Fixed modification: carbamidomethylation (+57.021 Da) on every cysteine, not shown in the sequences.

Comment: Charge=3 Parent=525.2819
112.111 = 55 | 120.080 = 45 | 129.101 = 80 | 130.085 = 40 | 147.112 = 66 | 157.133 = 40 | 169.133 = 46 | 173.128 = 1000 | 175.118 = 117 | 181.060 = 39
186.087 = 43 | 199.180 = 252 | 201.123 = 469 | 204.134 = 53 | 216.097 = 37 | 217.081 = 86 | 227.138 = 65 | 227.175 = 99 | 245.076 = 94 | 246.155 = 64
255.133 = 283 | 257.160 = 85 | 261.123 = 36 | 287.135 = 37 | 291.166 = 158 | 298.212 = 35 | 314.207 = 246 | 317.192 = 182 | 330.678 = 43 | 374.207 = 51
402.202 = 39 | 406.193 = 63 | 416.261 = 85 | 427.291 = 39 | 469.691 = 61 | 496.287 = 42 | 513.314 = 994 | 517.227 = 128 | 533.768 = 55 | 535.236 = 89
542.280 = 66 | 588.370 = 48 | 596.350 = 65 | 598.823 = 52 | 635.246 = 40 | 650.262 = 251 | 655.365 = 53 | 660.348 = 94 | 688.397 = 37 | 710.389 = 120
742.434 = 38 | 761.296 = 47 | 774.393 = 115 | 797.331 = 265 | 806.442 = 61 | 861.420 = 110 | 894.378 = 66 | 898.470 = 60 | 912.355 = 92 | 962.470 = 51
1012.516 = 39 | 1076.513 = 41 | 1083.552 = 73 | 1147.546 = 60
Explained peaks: y(1) +R at 175.12; y(2) +A at 246.16; y(3) +A at 317.19; y(4) +V at 416.26; y(5) +P at 513.31; y(5)++ at 257.16; y(6) +M(ox) at 660.35; y(6)++ at 330.68; y(7) +N at 774.39; y(8) +S at 861.42; y(9) +T at 962.47; y(10) +N at 1076.51; y(11) +A at 1147.55; b(2) +TV at 201.12; b(3) +L at 314.21; b(4) +I at 427.29; y(5)-NH3 at 496.29; y(6)-CH4SO at 596.35; y(7)-CH4SO at 710.39; y(9)-CH4SO at 898.47; y(10)-CH4SO at 1012.52; y(11)-CH4SO at 1083.55; a(2) at 173.13; int(AN) at 186.09; int(LI-CO) at 199.18; int(NT) at 216.10; int(LI) at 227.18; int(ANT) at 287.14; int(LIA) at 298.21
Best match: TVLIANTSNM(ox)PVAAR (confident, 99%)
Modifications: oxidation on M10
Calculated monoisotopic mass: 1572.8294 Da
Precursor mass error: -3.5 ppm
Share of listed intensity explained: 63%
From protein: A-type ATP synthase subunit A (atpA, Q6LYE7)
Residues the ladder does not order: T1-V2

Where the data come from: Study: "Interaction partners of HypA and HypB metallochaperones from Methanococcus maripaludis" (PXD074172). The sample was obtained from Methanococcus maripaludis. Strep-tagged bait proteins purified on Strep-Tactin resin; bait-containing fractions combined and processed (some as gel bands); LC-MS/MS on Orbitrap Fusion Lumos. Recorded for this sample: material: Strep-Tactin affinity-purified protein complexes. Protein cleavage by trypsin. The instrument used was Orbitrap Fusion Lumos.